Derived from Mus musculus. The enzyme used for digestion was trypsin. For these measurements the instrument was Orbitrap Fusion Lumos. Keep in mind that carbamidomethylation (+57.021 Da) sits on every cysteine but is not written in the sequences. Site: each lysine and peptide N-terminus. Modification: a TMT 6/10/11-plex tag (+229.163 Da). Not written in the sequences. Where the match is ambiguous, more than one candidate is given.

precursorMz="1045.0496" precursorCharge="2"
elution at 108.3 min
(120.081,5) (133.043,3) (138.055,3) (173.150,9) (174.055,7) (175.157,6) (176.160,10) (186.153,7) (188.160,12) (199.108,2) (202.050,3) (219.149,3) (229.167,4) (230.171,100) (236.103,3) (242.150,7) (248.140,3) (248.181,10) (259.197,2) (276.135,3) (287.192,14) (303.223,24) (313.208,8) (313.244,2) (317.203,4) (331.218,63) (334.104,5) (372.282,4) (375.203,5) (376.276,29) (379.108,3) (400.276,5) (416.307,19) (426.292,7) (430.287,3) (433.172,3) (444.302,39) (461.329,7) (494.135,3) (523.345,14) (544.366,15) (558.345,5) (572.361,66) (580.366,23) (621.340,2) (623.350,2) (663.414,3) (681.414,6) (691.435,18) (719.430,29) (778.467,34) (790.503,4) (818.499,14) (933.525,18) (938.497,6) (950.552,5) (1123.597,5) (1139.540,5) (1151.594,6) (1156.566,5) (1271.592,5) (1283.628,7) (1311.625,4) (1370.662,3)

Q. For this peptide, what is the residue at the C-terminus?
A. K, lysine.

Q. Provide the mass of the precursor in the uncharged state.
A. 2088.085 Da = 2 × (m/z − 1.00728).

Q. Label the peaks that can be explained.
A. y_1 +K (376.276); y_2 +F (523.345); y_3 +G (580.366); y_4 +T (681.414); y_5 +P (778.467); y_6 +C (938.497); y_7 +W[Dioxidation] (1156.566); y_8 +D (1271.592); y_9 +V (1370.662); b_1 +T (331.218); b_2 +I (444.302); b_3 +Q (572.361); b_4 +F (719.430); b_5 +V (818.499); b_6 +D (933.525); b_7 +W[Dioxidation] (1151.594); b_8 +C (1311.625); y_7-NH3 (1139.540); b_2-H2O (426.292); a_1 (303.223); a_2 (416.307); a_3 (544.366); a_4 (691.435); a_5 (790.503); a_7 (1123.597); a_8 (1283.628); internal PT (199.108); internal IQ (242.150); internal QF-CO (248.140); internal QF (276.135); internal DW[Dioxidation] (334.104); internal QFV (375.203); internal W[Dioxidation]C (379.108); internal VDW[Dioxidation] (433.172); internal DW[Dioxidation]C (494.135); F immonium (120.081); C(cam) immonium (133.043); whole tag (230.171)

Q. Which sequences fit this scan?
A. TIQFVDW[Dioxidation]CPTGFK
Assignment confidence: 90%

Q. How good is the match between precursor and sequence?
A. The theoretical m/z is 1045.0451, which gives an error of +4.3 ppm.